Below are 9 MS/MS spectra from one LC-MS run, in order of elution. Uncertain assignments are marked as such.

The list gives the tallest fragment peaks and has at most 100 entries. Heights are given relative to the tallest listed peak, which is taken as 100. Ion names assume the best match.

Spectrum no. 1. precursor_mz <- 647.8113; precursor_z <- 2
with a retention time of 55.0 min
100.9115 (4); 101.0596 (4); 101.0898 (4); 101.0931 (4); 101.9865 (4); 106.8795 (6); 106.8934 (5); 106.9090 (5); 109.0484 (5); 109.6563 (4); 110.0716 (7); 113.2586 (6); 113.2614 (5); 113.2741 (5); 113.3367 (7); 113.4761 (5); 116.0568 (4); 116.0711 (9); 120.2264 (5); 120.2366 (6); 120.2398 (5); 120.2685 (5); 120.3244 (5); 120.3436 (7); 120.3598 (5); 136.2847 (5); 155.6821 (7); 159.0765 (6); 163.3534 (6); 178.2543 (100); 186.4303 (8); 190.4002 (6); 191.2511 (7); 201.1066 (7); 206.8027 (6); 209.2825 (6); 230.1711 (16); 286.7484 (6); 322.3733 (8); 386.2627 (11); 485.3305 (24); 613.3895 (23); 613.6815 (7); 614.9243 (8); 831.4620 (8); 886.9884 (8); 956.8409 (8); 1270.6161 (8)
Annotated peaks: b_2+ +(tmt)-GV 386.2627, b_3+ +V 485.3305, b_4+ +Q 613.3895, b_6+ +M(ox)A 831.4620, whole tag 230.1711
Proposed sequence: (tmt)-GVVQM(ox)AGC(cam)NN [tentative]

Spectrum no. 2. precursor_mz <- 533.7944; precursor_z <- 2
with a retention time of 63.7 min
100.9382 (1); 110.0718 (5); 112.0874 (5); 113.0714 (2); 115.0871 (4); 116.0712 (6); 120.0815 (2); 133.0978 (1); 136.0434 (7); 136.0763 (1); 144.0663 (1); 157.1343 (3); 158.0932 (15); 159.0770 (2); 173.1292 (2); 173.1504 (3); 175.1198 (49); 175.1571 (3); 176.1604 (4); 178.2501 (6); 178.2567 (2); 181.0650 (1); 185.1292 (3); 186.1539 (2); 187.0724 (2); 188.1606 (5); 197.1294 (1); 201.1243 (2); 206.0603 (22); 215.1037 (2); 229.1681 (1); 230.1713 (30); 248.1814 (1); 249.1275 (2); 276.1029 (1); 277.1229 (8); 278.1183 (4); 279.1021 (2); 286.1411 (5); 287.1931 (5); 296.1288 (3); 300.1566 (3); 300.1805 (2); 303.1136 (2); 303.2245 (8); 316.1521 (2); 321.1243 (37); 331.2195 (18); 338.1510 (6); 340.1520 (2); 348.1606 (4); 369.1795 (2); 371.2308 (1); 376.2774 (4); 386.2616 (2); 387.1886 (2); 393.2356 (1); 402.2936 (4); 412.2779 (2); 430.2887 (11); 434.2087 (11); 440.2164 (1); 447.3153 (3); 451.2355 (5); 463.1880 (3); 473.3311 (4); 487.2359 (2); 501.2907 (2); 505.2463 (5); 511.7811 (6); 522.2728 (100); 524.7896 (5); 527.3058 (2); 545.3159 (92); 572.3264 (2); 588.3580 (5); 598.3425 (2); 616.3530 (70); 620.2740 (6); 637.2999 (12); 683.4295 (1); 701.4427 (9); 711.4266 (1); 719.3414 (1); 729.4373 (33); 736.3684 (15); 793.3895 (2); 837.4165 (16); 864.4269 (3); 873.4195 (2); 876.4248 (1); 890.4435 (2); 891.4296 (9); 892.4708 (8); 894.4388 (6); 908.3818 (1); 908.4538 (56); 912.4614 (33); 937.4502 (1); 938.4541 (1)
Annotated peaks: y_1+ +R 175.1198, y_2+ +M(diox) 338.1510, y_3+ +L 451.2355, y_4+ +A 522.2728, y_5+ +D 637.2999, y_6+ +V 736.3684, b_1+ +(tmt)-T 331.2195, b_2+ +V 430.2887, b_3+ +D 545.3159, b_4+ +A 616.3530, b_5+ +L 729.4373, b_6+ +M(diox) 892.4708, y_1-NH3+ 158.0932, y_2-NH3+ 321.1243, y_3-NH3+ 434.2087, y_4-NH3+ 505.2463, y_5-NH3+ 620.2740, y_6-NH3+ 719.3414, b_2-H2O+ 412.2779, b_3-H2O+ 527.3058, b_4-H2O+ 598.3425, b_5-H2O+ 711.4266, a_1+ 303.2245, a_2+ 402.2936, a_4+ 588.3580, a_5+ 701.4427, parent-H2O++ 524.7896, internal AL-CO 157.1343, internal DA-CO 159.0770, internal AL 185.1292, internal DA 187.0724, internal VD 215.1037, internal LM(diox)-CO 249.1275, internal LM(diox) 277.1229, internal VDA 286.1411, internal DAL 300.1566, internal ALM(diox) 348.1606, internal DALM(diox) 463.1880, imm(R-NH3) 112.0874, whole tag 230.1713
Proposed sequence: (tmt)-TVDALM(diox)R [good]
Share of listed intensity explained: 68%

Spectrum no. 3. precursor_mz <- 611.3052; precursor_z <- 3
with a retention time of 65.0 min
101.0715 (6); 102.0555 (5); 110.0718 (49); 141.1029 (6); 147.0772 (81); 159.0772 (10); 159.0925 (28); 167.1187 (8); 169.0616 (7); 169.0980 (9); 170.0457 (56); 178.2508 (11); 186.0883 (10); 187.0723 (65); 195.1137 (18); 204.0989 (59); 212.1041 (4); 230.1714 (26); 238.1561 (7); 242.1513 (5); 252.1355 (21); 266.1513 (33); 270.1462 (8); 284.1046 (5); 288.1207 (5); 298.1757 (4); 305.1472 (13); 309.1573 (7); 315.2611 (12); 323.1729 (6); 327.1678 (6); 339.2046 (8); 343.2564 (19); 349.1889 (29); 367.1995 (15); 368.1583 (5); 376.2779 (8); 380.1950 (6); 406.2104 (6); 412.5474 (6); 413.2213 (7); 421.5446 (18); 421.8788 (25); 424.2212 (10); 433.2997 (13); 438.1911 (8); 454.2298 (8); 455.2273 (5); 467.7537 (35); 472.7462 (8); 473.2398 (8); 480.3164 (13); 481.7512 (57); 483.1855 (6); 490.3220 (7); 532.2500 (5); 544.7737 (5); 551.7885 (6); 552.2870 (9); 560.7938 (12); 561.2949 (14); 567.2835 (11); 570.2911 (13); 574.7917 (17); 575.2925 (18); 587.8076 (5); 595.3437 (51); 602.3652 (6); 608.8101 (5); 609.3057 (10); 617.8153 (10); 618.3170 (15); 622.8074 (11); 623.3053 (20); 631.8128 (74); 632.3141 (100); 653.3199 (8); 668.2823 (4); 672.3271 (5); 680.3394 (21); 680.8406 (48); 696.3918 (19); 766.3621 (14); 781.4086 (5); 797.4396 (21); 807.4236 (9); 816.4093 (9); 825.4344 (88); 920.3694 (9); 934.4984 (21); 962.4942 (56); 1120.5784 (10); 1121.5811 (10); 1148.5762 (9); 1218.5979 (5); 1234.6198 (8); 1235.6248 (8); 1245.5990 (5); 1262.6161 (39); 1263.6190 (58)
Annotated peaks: y_1+ +Q 147.0772, y_2+ +G 204.0989, y_3+ +T 305.1472, y_5+ +PA 473.2398, y_6+ +P 570.2911, b_1+ +(tmt)-I 343.2564, b_2+ +H 480.3164, b_3+ +D 595.3437, b_3++ 298.1757, b_4+ +T 696.3918, b_5+ +E 825.4344, b_5++ 413.2213, b_6+ +H 962.4942, b_6++ 481.7512, b_7+ +W 1148.5762, b_7++ 574.7917, b_8+ +N 1262.6161, b_8++ 631.8128, b_9++ +P 680.3394, y_2-H2O+ 186.0883, y_2-NH3+ 187.0723, y_3-NH3+ 288.1207, y_5-H2O+ 455.2273, y_12-NH3++ 668.2823, b_5-H2O+ 807.4236, b_6-H2O++ 472.7462, b_8-NH3+ 1245.5990, b_8-H2O++ 622.8074, b_8-NH3++ 623.3053, a_1+ 315.2611, a_5+ 797.4396, a_6+ 934.4984, a_7+ 1120.5784, a_8+ 1234.6198, internal PA-CO 141.1029, internal TG 159.0772, internal PP-CO 167.1187, internal PA 169.0980, internal PP 195.1137, internal NP 212.1041, internal PAT-H2O 252.1355, internal PPA 266.1513, internal PAT 270.1462, internal NPP 309.1573, internal PATG 327.1678, internal PPAT 367.1995, internal TEH 368.1583, internal NPPA 380.1950, internal PPATG 424.2212, internal HWN 438.1911, internal HDTE 483.1855, imm(Q) 101.0715, imm(E) 102.0555, imm(H) 110.0718, imm(W) 159.0925, whole tag 230.1714, b_7++ isotope 575.2925, b_8++ isotope 632.3141, a_7+ isotope 1121.5811, a_8+ isotope 1235.6248, b_8+ isotope 1263.6190
Proposed sequence: (tmt)-IHDTEHWNPPATGQ [firm]
Share of listed intensity explained: 74%

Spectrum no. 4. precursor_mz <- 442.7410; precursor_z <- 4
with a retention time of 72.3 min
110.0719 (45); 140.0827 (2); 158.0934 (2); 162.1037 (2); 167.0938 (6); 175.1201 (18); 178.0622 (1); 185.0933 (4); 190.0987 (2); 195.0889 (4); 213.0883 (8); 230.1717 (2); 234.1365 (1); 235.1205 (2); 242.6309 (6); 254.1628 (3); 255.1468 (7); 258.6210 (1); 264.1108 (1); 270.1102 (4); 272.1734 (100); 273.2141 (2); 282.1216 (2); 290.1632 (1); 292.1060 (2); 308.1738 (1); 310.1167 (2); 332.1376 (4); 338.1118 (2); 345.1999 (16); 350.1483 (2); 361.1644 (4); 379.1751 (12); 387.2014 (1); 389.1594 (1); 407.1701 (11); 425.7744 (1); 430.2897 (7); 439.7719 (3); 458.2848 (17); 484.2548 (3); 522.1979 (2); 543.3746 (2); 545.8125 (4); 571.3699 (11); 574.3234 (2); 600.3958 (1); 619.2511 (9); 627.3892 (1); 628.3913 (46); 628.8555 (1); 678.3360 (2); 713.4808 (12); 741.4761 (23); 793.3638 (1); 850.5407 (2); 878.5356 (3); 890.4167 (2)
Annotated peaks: y_1+ +R 175.1201, y_2+ +P 272.1734, y_3+ +D 387.2014, y_4+ +P 484.2548, y_4++ 242.6309, y_6+ +GH 678.3360, y_7+ +D 793.3638, y_8+ +P 890.4167, b_1+ +(tmt)-D 345.1999, b_2+ +L 458.2848, b_3+ +L 571.3699, b_4+ +G 628.3913, b_5+ +L 741.4761, b_6+ +H 878.5356, b_6++ 439.7719, b_8++ +PD 545.8125, b_9++ +G 574.3234, y_1-NH3+ 158.0934, y_2-H2O+ 254.1628, y_2-NH3+ 255.1468, a_2+ 430.2897, a_3+ 543.3746, a_4+ 600.3958, a_5+ 713.4808, a_6+ 850.5407, internal GH-CO 167.0938, internal PD-CO 185.0933, internal GH 195.0889, internal PD 213.0883, internal HP 235.1205, internal PDG 270.1102, internal GLH 308.1738, internal DGH 310.1167, internal HPD 350.1483, internal HPDG 407.1701, internal PDGHPD 619.2511, imm(H) 110.0719, whole tag 230.1717
Proposed sequence: (tmt)-DLLGLHPDGHPDPR [firm]
Share of listed intensity explained: 90%

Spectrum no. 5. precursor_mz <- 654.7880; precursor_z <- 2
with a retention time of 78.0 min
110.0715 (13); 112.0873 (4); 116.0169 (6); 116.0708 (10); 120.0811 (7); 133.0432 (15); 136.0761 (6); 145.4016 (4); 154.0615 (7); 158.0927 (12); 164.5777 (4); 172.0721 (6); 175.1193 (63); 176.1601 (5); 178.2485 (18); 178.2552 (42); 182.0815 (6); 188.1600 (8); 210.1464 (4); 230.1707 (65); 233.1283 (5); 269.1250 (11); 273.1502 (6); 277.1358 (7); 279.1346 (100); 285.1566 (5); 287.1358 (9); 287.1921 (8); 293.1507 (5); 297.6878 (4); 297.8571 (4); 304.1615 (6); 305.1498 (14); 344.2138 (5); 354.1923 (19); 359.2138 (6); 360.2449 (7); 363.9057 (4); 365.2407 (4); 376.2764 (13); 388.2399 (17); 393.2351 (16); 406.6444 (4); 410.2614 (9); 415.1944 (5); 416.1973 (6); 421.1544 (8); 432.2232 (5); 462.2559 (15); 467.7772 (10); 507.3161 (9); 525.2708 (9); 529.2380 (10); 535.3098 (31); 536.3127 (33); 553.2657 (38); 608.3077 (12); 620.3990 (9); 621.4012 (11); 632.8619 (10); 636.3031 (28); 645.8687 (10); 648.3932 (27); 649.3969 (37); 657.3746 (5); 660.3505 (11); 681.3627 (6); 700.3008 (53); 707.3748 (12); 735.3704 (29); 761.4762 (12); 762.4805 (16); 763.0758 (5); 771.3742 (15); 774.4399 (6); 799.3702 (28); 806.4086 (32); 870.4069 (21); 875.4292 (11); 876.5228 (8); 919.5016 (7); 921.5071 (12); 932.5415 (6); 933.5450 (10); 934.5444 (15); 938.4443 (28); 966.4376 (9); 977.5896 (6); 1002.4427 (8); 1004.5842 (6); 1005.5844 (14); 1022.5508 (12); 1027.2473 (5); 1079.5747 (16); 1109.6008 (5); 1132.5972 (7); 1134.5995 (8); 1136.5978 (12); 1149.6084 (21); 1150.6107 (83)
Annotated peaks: y_1+ +Y 182.0815, y_2+ +P 279.1346, b_1+ +(tmt)-Y 393.2351, b_2+ +C(cam) 553.2657, b_3+ +M(ox) 700.3008, b_4+ +V 799.3702, b_5+ +A 870.4069, y_3-H2O+ 421.1544, b_3-CH4SO+ 636.3031, b_4-CH4SO+ 735.3704, b_5-CH4SO+ 806.4086, b_6-CH4SO+ 966.4376, a_1+ 365.2407, a_2+ 525.2708, a_4+ 771.3742, imm(C(cam)) 133.0432, imm(Y) 136.0761, whole tag 230.1707
Proposed sequence: (tmt)-YC(cam)M(ox)VAC(cam)PY [firm]
Share of listed intensity explained: 33%

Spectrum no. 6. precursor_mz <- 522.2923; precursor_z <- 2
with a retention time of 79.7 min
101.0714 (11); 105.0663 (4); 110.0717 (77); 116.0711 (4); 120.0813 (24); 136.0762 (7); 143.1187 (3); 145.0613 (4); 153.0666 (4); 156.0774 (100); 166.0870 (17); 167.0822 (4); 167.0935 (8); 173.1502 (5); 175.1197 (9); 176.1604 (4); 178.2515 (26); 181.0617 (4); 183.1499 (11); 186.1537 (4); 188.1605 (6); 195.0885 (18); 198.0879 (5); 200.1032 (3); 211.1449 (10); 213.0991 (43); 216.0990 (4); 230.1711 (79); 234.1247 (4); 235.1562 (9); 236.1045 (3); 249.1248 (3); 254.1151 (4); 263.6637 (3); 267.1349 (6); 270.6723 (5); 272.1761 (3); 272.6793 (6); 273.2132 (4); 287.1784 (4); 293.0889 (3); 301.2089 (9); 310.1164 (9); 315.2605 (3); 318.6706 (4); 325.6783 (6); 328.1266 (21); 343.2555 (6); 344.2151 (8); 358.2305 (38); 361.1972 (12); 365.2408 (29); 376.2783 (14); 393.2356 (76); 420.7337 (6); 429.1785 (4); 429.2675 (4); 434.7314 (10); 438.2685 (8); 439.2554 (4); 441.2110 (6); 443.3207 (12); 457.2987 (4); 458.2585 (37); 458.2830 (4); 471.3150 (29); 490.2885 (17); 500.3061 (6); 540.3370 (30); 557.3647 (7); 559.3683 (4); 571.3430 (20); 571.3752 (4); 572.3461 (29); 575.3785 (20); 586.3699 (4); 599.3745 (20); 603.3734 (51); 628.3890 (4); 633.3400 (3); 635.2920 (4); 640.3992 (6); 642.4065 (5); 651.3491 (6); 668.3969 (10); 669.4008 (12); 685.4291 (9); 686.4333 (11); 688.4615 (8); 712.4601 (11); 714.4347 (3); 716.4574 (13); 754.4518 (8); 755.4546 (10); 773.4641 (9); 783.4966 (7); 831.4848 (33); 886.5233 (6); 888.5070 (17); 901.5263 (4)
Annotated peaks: y_1+ +H 156.0774, y_2+ +G 213.0991, y_3+ +D 328.1266, y_4+ +I 441.2110, y_6+ +PL 651.3491, b_1+ +(tmt)-Y 393.2356, b_2+ +P 490.2885, b_3+ +L 603.3734, b_4+ +I 716.4574, b_5+ +D 831.4848, b_6+ +G 888.5070, y_2-H2O+ 195.0885, y_3-H2O+ 310.1164, y_6-H2O+ 633.3400, a_1+ 365.2408, a_3+ 575.3785, a_4+ 688.4615, internal PLID 439.2554, imm(H) 110.0717, imm(Y) 136.0762, whole tag 230.1711
Proposed sequence: (tmt)-YPLIDGH [firm]
Share of listed intensity explained: 48%

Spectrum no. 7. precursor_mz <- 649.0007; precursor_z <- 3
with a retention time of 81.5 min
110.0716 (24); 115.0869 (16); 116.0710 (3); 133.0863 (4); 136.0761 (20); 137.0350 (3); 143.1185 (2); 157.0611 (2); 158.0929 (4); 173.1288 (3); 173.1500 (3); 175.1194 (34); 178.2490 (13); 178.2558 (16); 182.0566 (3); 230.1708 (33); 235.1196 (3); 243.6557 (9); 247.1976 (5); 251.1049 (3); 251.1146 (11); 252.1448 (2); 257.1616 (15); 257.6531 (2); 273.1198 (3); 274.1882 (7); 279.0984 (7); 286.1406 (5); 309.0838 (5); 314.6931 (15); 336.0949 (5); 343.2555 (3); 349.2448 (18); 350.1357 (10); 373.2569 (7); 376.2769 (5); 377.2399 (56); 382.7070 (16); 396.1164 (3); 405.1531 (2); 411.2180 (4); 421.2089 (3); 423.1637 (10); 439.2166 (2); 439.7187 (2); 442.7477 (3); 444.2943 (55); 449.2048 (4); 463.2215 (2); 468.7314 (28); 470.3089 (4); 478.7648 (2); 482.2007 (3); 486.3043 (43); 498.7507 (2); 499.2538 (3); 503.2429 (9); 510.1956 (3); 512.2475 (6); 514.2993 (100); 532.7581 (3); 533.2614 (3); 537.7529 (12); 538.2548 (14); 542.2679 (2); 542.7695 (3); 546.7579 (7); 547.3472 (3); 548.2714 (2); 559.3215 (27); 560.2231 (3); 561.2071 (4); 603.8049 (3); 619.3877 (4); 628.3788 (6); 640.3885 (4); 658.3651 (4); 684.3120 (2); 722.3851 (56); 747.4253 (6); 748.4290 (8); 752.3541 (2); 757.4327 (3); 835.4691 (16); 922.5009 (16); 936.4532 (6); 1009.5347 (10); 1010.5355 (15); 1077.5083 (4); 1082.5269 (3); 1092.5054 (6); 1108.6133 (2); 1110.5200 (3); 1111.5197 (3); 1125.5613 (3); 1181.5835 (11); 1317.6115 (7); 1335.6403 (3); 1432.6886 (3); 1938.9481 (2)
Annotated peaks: y_1+ +R 175.1194, y_2+ +V 274.1882, y_3+ +V 373.2569, y_4+ +A 444.2943, y_5+ +D 559.3215, y_6+ +Y 722.3851, y_7+ +I 835.4691, y_8+ +S 922.5009, y_9+ +S 1009.5347, y_11+ +GD 1181.5835, b_1+ +(tmt)-F 377.2399, b_2+ +H 514.2993, b_2++ 257.6531, b_4++ +PH(ox) 382.7070, b_5++ +G 411.2180, b_6+ +D 936.4532, b_6++ 468.7314, b_7++ +S 512.2475, b_8+ +S 1110.5200, y_1-NH3+ 158.0929, y_2-NH3+ 257.1616, y_12-NH3+ 1317.6115, b_7-H2O++ 503.2429, b_8-H2O+ 1092.5054, b_8-H2O++ 546.7579, a_1+ 349.2448, a_2+ 486.3043, a_8+ 1082.5269, internal HP 235.1196, internal YD-CO 251.1049, internal PH(ox) 251.1146, internal YD 279.0984, internal DAV 286.1406, internal YDA 350.1357, internal PH(ox)GD 423.1637, internal YDAV 449.2048, internal IYDA 463.2215, internal PH(ox)GDS 510.1956, imm(H) 110.0716, imm(Y) 136.0761, whole tag 230.1708, b_8+ isotope 1111.5197
Proposed sequence: (tmt)-FHPH(ox)GDSSIYDAVVR [tentative] / (tmt)-FHP(ox)HGDSSIYDAVVR [speculative]

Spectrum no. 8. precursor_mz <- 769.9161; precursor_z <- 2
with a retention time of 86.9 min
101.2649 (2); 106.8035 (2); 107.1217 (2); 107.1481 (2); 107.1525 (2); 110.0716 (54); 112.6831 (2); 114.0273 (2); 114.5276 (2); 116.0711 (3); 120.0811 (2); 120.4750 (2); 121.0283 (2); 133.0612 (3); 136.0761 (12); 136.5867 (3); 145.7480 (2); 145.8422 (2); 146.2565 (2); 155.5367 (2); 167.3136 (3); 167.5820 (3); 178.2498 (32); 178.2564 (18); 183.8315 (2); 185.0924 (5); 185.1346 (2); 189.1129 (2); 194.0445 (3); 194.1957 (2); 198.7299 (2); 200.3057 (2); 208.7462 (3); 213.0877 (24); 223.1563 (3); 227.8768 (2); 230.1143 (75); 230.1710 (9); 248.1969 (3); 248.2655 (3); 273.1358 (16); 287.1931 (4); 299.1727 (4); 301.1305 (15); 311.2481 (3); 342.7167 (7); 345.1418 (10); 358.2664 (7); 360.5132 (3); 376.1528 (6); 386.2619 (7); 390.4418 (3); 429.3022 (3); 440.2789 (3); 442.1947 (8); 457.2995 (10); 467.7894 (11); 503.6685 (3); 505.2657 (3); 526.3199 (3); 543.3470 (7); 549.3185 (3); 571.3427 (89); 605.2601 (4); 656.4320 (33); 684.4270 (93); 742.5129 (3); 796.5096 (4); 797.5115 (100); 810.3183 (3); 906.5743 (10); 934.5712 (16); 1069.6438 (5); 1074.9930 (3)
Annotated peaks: y_1+ +N 133.0612, y_2+ +P 230.1143, y_3+ +D 345.1418, y_4+ +P 442.1947, y_5+ +Y 605.2601, b_1+ +(tmt)-G 287.1931, b_2+ +V 386.2619, b_3+ +A 457.2995, b_4+ +N 571.3427, b_5+ +I 684.4270, b_6+ +I 797.5115, b_7+ +H 934.5712, b_7++ 467.7894, b_8++ +Y 549.3185, y_2-NH3+ 213.0877, a_2+ 358.2664, a_3+ 429.3022, a_4+ 543.3470, a_5+ 656.4320, a_7+ 906.5743, internal HY-CO 273.1358, internal ANI 299.1727, internal HY 301.1305, internal YPD 376.1528, imm(H) 110.0716, imm(Y) 136.0761, whole tag 230.1710
Proposed sequence: (tmt)-GVANIIHYPDPN [firm]
Share of listed intensity explained: 79%

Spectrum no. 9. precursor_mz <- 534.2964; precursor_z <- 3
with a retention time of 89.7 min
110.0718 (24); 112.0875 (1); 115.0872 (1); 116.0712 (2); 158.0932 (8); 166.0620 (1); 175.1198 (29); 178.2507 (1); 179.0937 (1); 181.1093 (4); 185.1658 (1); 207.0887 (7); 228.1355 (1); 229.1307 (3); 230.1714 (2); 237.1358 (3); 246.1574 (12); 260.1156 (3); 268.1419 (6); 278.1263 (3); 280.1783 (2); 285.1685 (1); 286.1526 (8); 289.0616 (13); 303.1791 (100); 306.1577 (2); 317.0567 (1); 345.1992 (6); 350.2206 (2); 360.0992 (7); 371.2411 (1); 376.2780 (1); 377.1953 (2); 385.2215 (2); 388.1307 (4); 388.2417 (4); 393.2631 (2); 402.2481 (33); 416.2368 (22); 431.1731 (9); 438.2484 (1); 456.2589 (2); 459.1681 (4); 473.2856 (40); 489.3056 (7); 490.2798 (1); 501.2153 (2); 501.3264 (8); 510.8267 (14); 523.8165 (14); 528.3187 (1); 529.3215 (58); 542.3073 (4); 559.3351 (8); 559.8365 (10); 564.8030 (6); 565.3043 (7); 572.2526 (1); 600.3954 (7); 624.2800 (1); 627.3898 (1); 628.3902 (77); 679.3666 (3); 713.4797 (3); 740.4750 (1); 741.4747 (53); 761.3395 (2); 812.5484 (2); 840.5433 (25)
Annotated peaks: y_1+ +R 175.1198, y_2+ +A 246.1574, y_3+ +G 303.1791, y_4+ +V 402.2481, y_5+ +A 473.2856, y_6+ +C(triox) 624.2800, y_7+ +H 761.3395, b_1+ +(tmt)-D 345.1992, b_2+ +A 416.2368, b_3+ +L 529.3215, b_4+ +V 628.3902, b_5+ +L 741.4747, b_6+ +V 840.5433, b_7++ +H 489.3056, b_8++ +C(triox) 564.8030, y_1-NH3+ 158.0932, y_2-NH3+ 229.1307, y_3-H2O+ 285.1685, y_3-NH3+ 286.1526, y_4-NH3+ 385.2215, y_5-NH3+ 456.2589, a_2+ 388.2417, a_3+ 501.3264, a_4+ 600.3954, a_5+ 713.4797, a_6+ 812.5484, internal AVG 228.1355, internal VH 237.1358, internal HC(triox) 289.0616, internal LVH 350.2206, internal HC(triox)A 360.0992, internal VHC(triox) 388.1307, internal VHC(triox)A 459.1681, internal LVHC(triox) 501.2153, imm(H) 110.0718, imm(R-NH3) 112.0875, whole tag 230.1714, b_8++ isotope 565.3043
Proposed sequence: (tmt)-DALVLVHC(triox)AVGAR [good]
Share of listed intensity explained: 84%

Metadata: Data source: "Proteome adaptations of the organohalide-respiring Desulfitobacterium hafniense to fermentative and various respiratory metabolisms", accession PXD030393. The sample material stems from Desulfitobacterium hafniense DCB-2. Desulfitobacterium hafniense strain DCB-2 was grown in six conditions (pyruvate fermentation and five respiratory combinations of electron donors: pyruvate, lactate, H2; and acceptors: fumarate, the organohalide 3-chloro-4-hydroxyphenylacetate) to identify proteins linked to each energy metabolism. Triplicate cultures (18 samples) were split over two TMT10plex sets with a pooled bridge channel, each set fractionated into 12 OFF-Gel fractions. For digestion, trypsin was used. Spectra from Orbitrap Fusion Lumos, fragmentation method HCD.